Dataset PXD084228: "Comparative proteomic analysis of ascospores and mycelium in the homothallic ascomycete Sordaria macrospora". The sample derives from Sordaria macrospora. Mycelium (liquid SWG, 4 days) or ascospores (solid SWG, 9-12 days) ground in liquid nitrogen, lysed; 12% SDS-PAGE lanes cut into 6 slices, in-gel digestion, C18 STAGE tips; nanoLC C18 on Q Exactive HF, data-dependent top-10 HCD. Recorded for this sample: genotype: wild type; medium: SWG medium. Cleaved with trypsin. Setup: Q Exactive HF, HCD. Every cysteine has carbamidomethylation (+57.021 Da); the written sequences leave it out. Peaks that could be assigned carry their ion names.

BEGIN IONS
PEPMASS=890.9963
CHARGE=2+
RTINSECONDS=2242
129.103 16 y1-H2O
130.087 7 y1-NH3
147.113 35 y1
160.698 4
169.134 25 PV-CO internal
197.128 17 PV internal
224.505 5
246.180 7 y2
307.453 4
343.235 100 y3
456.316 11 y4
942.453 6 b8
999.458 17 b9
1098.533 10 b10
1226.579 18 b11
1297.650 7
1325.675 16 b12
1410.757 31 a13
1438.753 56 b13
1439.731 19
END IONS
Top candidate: EIREEVGEGVQVLPVK
P(correct): 99%
Modified residues: none; Formula: C78H133N21O26; Bonds covered: 8 of 15; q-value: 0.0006; Taxon: Sordaria macrospora; Observed mass: 1779.978 Da